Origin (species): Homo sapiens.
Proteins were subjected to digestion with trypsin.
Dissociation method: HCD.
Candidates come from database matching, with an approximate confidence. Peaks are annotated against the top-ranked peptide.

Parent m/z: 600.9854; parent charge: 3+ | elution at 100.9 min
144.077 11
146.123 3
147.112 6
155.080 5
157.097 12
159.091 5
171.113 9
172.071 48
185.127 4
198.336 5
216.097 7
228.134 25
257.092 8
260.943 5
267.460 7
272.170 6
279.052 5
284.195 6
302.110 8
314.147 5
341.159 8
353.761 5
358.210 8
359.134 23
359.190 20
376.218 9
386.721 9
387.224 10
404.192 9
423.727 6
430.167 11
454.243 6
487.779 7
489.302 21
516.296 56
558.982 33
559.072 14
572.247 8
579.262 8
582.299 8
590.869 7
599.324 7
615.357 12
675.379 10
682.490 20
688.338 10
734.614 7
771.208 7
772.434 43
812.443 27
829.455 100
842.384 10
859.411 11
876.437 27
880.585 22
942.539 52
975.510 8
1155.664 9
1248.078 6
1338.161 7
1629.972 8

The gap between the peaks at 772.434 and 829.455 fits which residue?
A gap of 57.021 fits glycine (G), residue mass 57.021.

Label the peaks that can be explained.
147.11 = y1 +K, 376.22 = y3 +QT, 489.30 = y4 +I, 675.38 = y5 +W, 772.43 = y6 +P, 386.72 = y6++, 829.46 = y7 +G, 942.54 = y8 +I, 172.07 = b1 +[+43.0058]-Q, 859.41 = b8, 358.21 = y3-H2O, 359.19 = y3-NH3, 302.11 = b2-NH3, 359.13 = b3-NH3, 430.17 = b4-NH3, 842.38 = b8-NH3, 144.08 = a1, 155.08 = int(GP), 171.11 = int(IG), 314.15 = int(QAN), 341.16 = int(GPW), 404.19 = int(FGAQ), 454.24 = int(IGPW), 159.09 = immonium W

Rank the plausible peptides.
1. [+43.0058]-QFGAQANVIGPWIQTK: 99%

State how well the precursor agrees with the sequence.
With a calculated m/z of 600.9846, the error comes to +1.4 ppm.

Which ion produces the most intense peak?
m/z 829.455 = y7; the last 7 residues (GPWIQTK), charge 1+.

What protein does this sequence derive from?
Alpha-actinin-1 (ACTN1, P12814), residues 634 to 649.

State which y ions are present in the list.
y1, y3, y4, y5, y6, y7 and y8.